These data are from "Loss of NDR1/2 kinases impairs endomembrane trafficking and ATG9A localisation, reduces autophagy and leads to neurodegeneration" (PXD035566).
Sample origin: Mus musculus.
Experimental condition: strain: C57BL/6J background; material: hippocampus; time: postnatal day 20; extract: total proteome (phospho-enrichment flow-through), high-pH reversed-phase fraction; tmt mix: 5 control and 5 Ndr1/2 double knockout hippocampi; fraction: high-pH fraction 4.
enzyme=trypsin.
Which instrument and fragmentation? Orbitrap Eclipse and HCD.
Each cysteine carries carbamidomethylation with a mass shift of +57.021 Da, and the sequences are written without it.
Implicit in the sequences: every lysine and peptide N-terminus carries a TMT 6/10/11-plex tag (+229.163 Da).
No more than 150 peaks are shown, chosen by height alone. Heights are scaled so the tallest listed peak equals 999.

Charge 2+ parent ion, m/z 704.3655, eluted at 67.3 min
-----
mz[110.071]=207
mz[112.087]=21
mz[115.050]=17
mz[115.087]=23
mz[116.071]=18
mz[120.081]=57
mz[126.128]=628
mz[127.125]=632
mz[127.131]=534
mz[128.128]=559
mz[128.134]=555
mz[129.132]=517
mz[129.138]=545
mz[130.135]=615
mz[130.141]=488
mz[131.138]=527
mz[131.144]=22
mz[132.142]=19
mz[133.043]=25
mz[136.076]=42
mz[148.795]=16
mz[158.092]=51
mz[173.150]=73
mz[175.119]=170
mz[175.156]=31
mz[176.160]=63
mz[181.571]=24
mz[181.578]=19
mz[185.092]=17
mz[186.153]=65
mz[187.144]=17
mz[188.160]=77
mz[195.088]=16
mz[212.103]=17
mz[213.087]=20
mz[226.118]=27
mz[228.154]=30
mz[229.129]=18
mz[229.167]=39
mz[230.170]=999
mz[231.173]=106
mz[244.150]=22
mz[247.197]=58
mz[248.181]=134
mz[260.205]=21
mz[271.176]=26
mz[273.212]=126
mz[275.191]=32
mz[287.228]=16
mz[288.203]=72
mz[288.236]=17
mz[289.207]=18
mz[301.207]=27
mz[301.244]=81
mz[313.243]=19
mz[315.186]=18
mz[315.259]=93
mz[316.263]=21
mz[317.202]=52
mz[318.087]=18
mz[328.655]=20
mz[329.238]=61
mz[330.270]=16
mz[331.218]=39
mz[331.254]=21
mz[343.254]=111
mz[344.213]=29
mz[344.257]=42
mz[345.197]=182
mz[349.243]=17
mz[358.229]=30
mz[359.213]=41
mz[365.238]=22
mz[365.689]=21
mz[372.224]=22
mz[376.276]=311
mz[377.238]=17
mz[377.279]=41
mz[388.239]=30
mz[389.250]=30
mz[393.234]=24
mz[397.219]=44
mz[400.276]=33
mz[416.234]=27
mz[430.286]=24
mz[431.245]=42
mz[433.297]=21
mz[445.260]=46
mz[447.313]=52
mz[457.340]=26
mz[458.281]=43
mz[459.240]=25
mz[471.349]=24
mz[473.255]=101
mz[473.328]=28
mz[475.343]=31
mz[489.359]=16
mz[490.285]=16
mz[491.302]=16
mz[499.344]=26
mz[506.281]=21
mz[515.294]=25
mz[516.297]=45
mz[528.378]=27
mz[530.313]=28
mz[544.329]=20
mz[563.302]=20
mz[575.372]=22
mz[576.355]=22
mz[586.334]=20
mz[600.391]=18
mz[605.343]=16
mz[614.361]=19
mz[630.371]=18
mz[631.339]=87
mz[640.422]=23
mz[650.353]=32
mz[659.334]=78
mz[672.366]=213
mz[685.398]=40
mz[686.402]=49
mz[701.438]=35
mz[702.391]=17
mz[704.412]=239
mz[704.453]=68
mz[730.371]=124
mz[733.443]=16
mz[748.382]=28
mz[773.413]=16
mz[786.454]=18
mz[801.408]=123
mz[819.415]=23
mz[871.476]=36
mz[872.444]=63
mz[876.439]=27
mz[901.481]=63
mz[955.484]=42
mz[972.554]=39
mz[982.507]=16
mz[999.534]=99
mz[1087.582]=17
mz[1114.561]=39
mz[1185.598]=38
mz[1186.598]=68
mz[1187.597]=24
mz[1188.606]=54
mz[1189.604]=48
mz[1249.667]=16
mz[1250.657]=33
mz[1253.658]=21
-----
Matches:
1) DQWAAAM[+15.9949]TLR	99%
PTMs: oxidation on M7; Molecular formula: C58[13C]4H99N16[15N]O18S; Mass error: -1.0 ppm; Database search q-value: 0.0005; Protein match: Ubiquitin-conjugating enzyme E2 K (Ube2k, P61087); Position in protein: 98-107; Order not fixed by the main ion series: none
Labelled peaks:
175.119,y1
288.203,y2
389.250,y3
345.197,b1
473.255,b2
659.334,b3
730.371,b4
801.408,b5
872.444,b6
158.092,y1-NH3
271.176,y2-NH3
372.224,y3-NH3
614.361,y6-CH4SO
685.398,y7-CH4SO
871.476,y8-CH4SO
459.240,y8-H2O²⁺
999.534,y9-CH4SO
955.484,b7-CH4SO
317.202,a1
445.260,a2
631.339,a3
773.413,a5
672.366,prec-CH4SO²⁺
112.087,imm. R-NH3
230.170,tag ion
126.128,reporter
127.125,reporter
127.131,reporter
128.128,reporter
128.134,reporter
129.132,reporter
129.138,reporter
130.135,reporter
130.141,reporter
131.138,reporter
131.144,reporter
132.142,reporter iso1
231.173,tag ion iso1
289.207,y2 iso1